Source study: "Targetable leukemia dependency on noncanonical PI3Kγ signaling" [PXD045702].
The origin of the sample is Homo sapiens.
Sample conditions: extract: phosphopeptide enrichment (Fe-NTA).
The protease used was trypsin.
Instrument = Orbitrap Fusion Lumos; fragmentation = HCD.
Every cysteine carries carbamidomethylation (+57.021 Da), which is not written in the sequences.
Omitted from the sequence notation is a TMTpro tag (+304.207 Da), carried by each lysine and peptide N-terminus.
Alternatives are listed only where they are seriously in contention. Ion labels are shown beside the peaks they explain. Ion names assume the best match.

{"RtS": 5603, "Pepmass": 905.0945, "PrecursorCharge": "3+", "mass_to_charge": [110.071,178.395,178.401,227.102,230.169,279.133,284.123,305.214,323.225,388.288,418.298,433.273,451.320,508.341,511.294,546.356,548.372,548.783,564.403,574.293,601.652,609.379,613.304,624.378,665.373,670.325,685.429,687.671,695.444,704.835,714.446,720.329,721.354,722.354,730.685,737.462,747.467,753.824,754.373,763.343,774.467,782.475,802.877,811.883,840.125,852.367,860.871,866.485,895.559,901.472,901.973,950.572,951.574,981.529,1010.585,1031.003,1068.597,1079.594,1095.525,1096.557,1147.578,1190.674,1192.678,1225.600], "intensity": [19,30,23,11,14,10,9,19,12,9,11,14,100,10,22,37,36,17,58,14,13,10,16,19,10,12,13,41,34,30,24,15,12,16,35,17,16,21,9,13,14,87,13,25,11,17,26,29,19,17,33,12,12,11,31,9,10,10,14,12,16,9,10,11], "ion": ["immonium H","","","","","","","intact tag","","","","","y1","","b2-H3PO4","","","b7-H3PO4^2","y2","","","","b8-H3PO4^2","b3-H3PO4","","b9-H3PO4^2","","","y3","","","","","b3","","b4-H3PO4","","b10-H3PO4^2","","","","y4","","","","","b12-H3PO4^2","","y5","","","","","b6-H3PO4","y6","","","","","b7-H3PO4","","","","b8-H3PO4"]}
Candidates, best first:
  S(ph)HILEDDENS(ph)VDISMLK 0.99
Modifications: phosphorylation on S1 and phosphorylation on S10
Molecular formula: C97[13C]14H185N23[15N]4O44P2S
Cleavages seen: 7 of 16
Neutral mass: 2712.262 Da
Stretches of unproven order: S1-I3, L4-V11